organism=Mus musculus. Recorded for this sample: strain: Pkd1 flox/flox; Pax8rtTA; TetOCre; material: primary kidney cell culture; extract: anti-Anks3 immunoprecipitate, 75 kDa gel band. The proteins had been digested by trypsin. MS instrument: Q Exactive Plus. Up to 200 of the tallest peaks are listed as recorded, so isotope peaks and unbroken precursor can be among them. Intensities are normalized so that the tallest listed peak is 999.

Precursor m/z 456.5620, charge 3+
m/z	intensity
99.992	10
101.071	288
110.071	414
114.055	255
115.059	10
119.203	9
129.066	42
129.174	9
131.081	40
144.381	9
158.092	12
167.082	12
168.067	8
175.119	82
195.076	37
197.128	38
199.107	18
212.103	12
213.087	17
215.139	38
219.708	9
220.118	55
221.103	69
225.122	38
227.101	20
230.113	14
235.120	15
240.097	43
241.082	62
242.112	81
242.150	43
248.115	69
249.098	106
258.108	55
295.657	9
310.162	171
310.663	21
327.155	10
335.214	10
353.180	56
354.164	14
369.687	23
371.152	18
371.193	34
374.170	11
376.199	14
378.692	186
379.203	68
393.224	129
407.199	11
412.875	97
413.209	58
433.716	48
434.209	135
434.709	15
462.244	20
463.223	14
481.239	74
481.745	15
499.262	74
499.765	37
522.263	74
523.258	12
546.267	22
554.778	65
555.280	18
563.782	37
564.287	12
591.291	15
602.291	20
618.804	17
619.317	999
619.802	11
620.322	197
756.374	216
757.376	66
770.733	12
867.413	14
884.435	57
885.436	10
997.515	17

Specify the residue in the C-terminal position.
Arginine, R.

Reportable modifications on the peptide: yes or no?
Yes, it bears acetylation on the N-terminus.

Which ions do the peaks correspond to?
y1 +R at 175.119; y3 +FA at 393.224; y4 +E at 522.263; y5 +P at 619.317; y5++ at 310.162; y6 +H at 756.374; y6++ at 378.692; y7 +Q at 884.435; y8 +L at 997.515; y8++ at 499.262; y9++ +E at 563.782; b1 +[Acetyl]-A at 114.055; b2 +Q at 242.112; b3 +E at 371.152; y1-NH3 at 158.092; y3-NH3 at 376.199; y5-NH3 at 602.291; y6-H2O++ at 369.687; y7-NH3 at 867.413; y7-H2O++ at 433.716; y7-NH3++ at 434.209; y9-H2O++ at 554.778; y10-H2O++ at 618.804; internal-PE-CO at 199.107; internal-PE at 227.101; internal-QE-CO at 230.113; internal-HP at 235.120; internal-QE-H2O at 240.097; internal-LQ at 242.150; internal-QE at 258.108; internal-QEL-H2O at 353.180; internal-QEL at 371.193; internal-PEF at 374.170; immonium Q at 101.071; immonium H at 110.071; b1 13C at 115.059; y5++ 13C at 310.663; y7-NH3++ 13C at 434.709; y8++ 13C at 499.765; y9-H2O++ 13C at 555.280; y9++ 13C at 564.287; y5 13C at 620.322; y6 13C at 757.376; y7 13C at 885.436

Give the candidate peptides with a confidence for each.
[Acetyl]-AQELQHPEFAR 99%

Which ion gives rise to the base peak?
Peak m/z 619.317 -> y5: the last 5 residues (PEFAR), charge 1+.

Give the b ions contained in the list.
b1, b2 and b3.